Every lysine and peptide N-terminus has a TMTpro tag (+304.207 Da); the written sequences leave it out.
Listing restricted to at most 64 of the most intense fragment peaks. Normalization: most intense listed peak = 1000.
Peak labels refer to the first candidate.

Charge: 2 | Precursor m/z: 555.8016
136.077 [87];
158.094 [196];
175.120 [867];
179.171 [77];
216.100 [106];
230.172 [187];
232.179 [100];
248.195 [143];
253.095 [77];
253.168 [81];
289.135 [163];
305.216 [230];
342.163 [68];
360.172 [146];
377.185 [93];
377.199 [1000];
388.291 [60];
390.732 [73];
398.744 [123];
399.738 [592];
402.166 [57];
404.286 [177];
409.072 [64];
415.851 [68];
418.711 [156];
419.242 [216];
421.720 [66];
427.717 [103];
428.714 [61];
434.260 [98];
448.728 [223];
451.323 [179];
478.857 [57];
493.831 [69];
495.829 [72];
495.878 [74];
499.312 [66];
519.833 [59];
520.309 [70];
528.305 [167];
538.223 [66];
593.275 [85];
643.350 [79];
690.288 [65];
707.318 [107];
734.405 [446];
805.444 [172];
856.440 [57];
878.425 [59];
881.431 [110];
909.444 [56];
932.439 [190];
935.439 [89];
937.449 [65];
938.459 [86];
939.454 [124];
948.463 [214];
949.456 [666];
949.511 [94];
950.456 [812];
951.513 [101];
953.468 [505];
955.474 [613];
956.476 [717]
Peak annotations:
175.12	y1
377.20	y3
593.28	y5
707.32	y6
404.29	b1
734.41	b4
805.44	b5
158.09	y1-17
289.14	y2-17
360.17	y3-17
690.29	y6-17
402.17	internal-NTDA
305.22	whole tag
Suggested sequence: VNTDAMR - 0.99
Chemical formula: C39[13C]7H80N12[15N]2O15S | Backbone bonds with an ion: 5 of 6 | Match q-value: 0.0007 | Neutral mass: 1109.589 Da

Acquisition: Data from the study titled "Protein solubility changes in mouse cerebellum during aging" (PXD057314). The origin of the sample is Mus musculus. Sample details: run type: fraction series; material: cerebellum; fraction: 54. The peptides result from digestion with trypsin. Run on Orbitrap Exploris 480, fragmented with HCD.